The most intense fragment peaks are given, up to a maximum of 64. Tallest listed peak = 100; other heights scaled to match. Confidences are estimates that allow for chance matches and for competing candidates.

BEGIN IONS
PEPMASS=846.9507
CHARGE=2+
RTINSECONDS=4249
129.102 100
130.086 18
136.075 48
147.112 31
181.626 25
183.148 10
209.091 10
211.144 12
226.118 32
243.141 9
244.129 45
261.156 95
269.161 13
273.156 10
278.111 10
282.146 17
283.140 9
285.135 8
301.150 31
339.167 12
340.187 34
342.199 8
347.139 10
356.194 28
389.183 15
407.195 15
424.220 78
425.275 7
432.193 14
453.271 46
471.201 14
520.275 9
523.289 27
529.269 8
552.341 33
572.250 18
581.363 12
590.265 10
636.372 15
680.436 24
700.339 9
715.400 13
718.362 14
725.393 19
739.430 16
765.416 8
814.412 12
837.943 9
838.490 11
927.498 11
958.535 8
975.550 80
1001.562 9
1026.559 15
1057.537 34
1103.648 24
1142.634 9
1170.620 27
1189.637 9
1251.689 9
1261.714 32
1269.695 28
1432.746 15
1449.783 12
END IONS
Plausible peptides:
#1 SGVGMGTKPLELVYNK 99%
Monoisotopic mass: 1691.8916 Da; Mass error: -2.8 ppm; Backbone bonds with an ion: 11 of 15; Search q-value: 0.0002; Termini: one end was not made by the enzyme; Order not fixed by the main ion series: S1-V3, G6-T7, P9-L10
Ions assigned: 147.112 y1, 261.156 y2, 424.220 y3, 523.289 y4, 636.372 y5, 765.416 y6, 975.550 y8, 1103.648 y9, 1261.714 y11, 1449.783 y13, 725.393 y13^2, 244.129 b3, 301.150 b4, 432.193 b5, 590.265 b7, 718.362 b8, 1057.537 b11, 529.269 b11^2, 1170.620 b12, 1269.695 b13, 1432.746 b14, 129.102 y1-18, 130.086 y1-17, 407.195 y3-17, 958.535 y8-17, 226.118 b3-18, 283.140 b4-18, 471.201 b6-18, 572.250 b7-18, 700.339 b8-18, 1251.689 b13-18, 273.156 a4, 837.943 p-18^2, 183.148 internal PL-28, 211.144 internal PL, 278.111 internal YN, 340.187 internal PLE, 347.139 internal GMGT, 453.271 internal PLEL, 552.341 internal PLELV, 715.400 internal PLELVY, 136.075 immonium Y

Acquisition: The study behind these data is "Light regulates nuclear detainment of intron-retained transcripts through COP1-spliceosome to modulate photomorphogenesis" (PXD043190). The sample was prepared from Arabidopsis thaliana. Sample conditions: genotype: DCS2 overexpression (YFP tag); treatment: immunoprecipitation bait DCS2 (YFP tag). For digestion, trypsin was used. For these measurements the instrument was Orbitrap Fusion and fragmentation was done by HCD.